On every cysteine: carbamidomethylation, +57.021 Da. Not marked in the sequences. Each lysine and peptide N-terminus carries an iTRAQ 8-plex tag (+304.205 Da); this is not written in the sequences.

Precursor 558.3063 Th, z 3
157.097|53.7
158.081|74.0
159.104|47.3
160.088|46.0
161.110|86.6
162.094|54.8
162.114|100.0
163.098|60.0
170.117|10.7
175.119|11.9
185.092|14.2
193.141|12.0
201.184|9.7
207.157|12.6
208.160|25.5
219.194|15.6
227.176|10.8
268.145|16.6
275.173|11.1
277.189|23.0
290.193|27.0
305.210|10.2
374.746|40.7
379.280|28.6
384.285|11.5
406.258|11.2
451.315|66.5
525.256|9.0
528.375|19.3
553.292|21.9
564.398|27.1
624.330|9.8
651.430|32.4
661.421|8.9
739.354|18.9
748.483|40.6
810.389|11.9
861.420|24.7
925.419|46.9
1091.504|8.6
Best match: TM[+15.9949]ADADPSIK (almost certain)
Modified residues: oxidation on M2
Error: +0.5 ppm
Bond coverage: 9 of 9
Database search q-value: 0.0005
Neutral mass: 1671.897 Da
Residues whose order the peaks leave open: none
Ions assigned:
451.315,y1
564.398,y2
651.430,y3
748.483,y4
374.746,y4++
406.258,b1
553.292,b2
624.330,b3
739.354,b4
810.389,b5
925.419,b6
861.420,b6-CH4SO
305.210,intact tag

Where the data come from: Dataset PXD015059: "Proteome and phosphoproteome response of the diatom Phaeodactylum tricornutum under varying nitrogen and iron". This sample is of Phaeodactylum tricornutum origin. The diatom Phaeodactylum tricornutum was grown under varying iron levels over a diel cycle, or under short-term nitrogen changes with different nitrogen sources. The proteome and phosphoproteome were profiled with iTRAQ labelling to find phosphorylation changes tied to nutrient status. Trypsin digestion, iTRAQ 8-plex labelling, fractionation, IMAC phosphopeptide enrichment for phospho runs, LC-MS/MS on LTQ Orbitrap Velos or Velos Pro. The proteins underwent trypsin digestion. Instrument | LTQ Orbitrap Velos.